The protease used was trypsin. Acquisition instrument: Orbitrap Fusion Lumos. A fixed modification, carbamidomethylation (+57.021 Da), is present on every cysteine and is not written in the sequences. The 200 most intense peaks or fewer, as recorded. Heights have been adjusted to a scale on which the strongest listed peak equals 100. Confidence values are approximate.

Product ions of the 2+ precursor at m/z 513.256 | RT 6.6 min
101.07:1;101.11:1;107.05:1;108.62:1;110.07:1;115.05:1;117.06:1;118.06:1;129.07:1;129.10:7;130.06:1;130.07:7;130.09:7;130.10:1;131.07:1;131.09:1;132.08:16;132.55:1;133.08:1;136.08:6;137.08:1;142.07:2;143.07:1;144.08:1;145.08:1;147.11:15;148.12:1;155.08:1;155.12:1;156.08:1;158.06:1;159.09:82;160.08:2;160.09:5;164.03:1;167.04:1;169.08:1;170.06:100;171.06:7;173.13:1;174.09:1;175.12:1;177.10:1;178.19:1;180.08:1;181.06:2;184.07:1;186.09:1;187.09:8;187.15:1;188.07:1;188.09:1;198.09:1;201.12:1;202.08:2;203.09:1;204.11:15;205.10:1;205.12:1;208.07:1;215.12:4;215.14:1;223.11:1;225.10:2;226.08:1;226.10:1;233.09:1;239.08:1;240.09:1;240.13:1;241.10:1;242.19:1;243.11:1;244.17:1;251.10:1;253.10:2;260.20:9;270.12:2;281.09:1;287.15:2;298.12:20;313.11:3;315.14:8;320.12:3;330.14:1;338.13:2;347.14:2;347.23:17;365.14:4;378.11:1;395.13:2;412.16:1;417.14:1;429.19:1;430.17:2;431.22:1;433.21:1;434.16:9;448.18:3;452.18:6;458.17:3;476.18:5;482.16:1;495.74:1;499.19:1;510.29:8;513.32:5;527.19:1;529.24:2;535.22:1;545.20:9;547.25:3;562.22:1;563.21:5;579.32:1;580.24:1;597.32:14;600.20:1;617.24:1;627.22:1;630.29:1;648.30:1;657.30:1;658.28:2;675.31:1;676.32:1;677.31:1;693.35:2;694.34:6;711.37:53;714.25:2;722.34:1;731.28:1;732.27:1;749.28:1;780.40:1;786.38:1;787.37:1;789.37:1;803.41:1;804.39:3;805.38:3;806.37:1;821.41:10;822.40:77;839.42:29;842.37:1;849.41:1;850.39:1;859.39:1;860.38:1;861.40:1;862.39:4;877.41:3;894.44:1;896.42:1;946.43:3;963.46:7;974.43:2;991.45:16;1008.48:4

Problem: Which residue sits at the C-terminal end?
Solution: K = lysine.

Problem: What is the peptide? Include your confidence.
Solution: WQNSYSIK 0.99

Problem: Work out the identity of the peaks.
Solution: 147.11 [y(1)+ +K] | 260.20 [y(2)+ +I] | 347.23 [y(3)+ +S] | 510.29 [y(4)+ +Y] | 597.32 [y(5)+ +S] | 711.37 [y(6)+ +N] | 839.42 [y(7)+ +Q] | 315.14 [b(2)+ +WQ] | 429.19 [b(3)+ +N] | 129.10 [y(1)-H2O+] | 130.09 [y(1)-NH3+] | 242.19 [y(2)-H2O+] | 579.32 [y(5)-H2O+] | 693.35 [y(6)-H2O+] | 694.34 [y(6)-NH3+] | 821.41 [y(7)-H2O+] | 822.40 [y(7)-NH3+] | 298.12 [b(2)-NH3+] | 412.16 [b(3)-NH3+] | 499.19 [b(4)-NH3+] | 749.28 [b(6)-NH3+] | 287.15 [a(2)+] | 173.13 [internal SI-CO] | 174.09 [internal NS-CO] | 184.07 [internal NS-H2O] | 201.12 [internal SI] | 202.08 [internal NS] | 223.11 [internal SY-CO] | 233.09 [internal SY-H2O] | 243.11 [internal QN] | 251.10 [internal SY] | 320.12 [internal SYS-H2O] | 330.14 [internal QNS] | 338.13 [internal SYS] | 347.14 [internal NSY-H2O] | 365.14 [internal NSY] | 452.18 [internal NSYS] | 101.07 [imm(Q)] | 101.11 [imm(K)] | 136.08 [imm(Y)] | 159.09 [imm(W)] | 131.09 [y(1)-NH3+ isotope] | 137.08 [imm(Y) isotope] | 148.12 [y(1)+ isotope] | 160.09 [imm(W) isotope] | 203.09 [internal NS isotope]

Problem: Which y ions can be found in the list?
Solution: y1, y2, y3, y4, y5, y6 and y7.

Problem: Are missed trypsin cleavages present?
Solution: None were missed.

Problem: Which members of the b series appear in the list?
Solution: b2 and b3.